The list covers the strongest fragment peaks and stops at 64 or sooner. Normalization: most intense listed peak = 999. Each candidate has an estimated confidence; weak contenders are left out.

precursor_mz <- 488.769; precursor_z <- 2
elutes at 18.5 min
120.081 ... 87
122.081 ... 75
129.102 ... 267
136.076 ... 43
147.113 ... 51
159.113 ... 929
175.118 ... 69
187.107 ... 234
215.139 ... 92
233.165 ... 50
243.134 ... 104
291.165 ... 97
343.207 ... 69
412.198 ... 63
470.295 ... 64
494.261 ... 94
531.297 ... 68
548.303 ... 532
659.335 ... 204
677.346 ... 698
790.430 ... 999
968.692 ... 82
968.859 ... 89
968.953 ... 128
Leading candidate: SVIESGIGSK (firm, 99%)
Modified residues: none
Formula: C41H73N11O16
Cleavages seen: 5 of 9
Neutral mass: 975.523 Da
Explained peaks: 790.430 y8 | 159.113 a2 | 677.346 y7 | 548.303 y6 | 129.102 y1-H2O | 187.107 b2 | 659.335 y7-H2O | 243.134 int(IE) | 291.165 y3 | 215.139 int(IE-CO) | 147.113 y1

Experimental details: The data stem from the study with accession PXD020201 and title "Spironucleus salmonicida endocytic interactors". Sample origin: Spironucleus salmonicida. Sample details: extract: native anti-HA co-immunoprecipitation eluate. Peptides were produced with trypsin as the protease. Instrument = Orbitrap Fusion Lumos.